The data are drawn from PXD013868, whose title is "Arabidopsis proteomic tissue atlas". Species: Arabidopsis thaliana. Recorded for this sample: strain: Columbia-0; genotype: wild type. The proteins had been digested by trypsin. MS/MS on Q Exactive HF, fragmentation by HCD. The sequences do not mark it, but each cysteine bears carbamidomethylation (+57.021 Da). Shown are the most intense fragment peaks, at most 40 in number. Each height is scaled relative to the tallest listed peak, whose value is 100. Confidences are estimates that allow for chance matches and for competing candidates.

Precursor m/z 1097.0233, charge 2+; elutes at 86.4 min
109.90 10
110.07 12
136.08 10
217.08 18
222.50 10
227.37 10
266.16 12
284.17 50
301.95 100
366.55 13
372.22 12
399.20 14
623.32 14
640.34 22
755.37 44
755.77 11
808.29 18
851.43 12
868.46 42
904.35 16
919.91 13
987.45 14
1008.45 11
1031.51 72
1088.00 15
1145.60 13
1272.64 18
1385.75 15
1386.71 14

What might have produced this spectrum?
SETSSNSDIQLYLDQLDHK
Reliability: 0.99

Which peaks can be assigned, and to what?
y2 (284.17), y3 (399.20), y5 (640.34), y6 (755.37), y7 (868.46), y8 (1031.51), y10 (1272.64), y11 (1385.75), y14²⁺ (851.43), b2 (217.08), b8 (808.29), y2-H2O (266.16), y5-NH3 (623.32), b9-NH3 (904.35), precursor-H2O²⁺ (1088.00), immonium H (110.07), immonium Y (136.08)

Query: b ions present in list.
b2 and b8.

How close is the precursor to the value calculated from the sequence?
A theoretical m/z of 1097.0189 puts the error at +4.0 ppm.

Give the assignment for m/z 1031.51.
That's y8 at m/z 1031.51, in other words the last 8 residues (YLDQLDHK), charge 1+.

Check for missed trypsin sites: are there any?
None present.